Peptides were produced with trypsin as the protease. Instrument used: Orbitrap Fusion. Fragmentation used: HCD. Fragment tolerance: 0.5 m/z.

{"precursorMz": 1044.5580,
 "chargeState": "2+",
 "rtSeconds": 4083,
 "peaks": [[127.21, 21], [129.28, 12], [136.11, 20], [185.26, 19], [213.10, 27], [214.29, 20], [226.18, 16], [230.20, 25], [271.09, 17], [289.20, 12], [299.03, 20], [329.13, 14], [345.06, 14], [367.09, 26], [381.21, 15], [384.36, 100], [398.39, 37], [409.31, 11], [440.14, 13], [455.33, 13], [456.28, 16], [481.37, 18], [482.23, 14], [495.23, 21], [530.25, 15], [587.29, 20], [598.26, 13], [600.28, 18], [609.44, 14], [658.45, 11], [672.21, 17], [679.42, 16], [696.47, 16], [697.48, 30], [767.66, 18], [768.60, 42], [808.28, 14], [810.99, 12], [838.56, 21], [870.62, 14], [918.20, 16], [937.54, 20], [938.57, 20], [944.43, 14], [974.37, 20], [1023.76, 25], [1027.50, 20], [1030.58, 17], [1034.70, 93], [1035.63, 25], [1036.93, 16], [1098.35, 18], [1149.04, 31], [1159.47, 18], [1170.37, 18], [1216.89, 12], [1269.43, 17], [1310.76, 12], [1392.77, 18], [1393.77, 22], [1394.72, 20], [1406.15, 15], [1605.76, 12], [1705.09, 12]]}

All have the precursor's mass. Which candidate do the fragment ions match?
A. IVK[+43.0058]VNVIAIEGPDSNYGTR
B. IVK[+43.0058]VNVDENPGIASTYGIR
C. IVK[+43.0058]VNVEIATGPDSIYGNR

The peptide is IVK[+43.0058]VNVDENPGIASTYGIR (B). Matches among the b and y ions: 8 for A, 14 for B and 8 for C.

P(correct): 85%
Assigned peaks: 345.06 (y_3), 609.44 (y_5), 767.66 (y_7), 937.54 (y_9), 1034.70 (y_10), 1149.04 (y_11), 1605.76 (y_15), 1705.09 (y_16), 938.57 (y_17(2+)), 213.10 (b_2), 384.36 (b_3), 185.26 (a_2), 455.33 (a_4), 679.42 (b_6-NH3 or y_6-NH3), 696.47 (y_6 or b_6), 1392.77 (y_13 or b_13), 136.11 (Y immonium)